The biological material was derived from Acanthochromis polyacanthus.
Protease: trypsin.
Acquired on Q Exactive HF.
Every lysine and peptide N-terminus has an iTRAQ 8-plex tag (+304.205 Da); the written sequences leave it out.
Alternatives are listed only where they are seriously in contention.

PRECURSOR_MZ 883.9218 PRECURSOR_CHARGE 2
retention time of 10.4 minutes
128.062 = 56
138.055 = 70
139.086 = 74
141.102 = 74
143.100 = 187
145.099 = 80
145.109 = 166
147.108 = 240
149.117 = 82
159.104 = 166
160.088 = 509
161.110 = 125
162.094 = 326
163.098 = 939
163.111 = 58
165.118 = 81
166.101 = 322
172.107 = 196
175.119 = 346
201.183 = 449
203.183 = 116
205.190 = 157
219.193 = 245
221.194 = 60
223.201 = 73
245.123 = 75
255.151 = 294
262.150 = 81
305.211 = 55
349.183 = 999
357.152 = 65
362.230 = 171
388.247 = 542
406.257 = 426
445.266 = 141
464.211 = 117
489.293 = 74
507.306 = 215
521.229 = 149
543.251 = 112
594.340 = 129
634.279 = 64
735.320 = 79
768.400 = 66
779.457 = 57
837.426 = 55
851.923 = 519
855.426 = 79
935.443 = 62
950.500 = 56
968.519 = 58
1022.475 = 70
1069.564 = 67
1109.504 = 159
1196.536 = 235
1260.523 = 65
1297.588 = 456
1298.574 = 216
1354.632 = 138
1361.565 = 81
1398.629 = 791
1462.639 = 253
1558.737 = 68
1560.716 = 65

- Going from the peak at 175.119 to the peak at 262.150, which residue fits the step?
  Gap of 87.031 observed, consistent with residue mass 87.032 for serine (S).

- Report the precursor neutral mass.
  1765.829 Da, i.e. (m/z − 1.00728) × 2.

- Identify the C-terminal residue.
  R, arginine.

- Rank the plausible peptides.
  TTSSSSITSM[+15.9949]DSSR
Assignment confidence: 0.99
Also possible: none in contention

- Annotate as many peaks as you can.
  175.119 y1; 262.150 y2; 349.183 y3; 464.211 y4; 1260.523 y12; 1361.565 y13; 406.257 b1; 507.306 b2; 594.340 b3; 768.400 b5; 855.426 b6; 968.519 b7; 1069.564 b8; 245.123 y2-NH3; 634.279 y6-CH4SO; 735.320 y7-CH4SO; 935.443 y9-CH4SO; 1022.475 y10-CH4SO; 1109.504 y11-CH4SO; 1196.536 y12-CH4SO; 1297.588 y13-CH4SO; 489.293 b2-H2O; 837.426 b6-H2O; 950.500 b7-H2O; 851.923 precursor-CH4SO^2+; 305.211 tag ion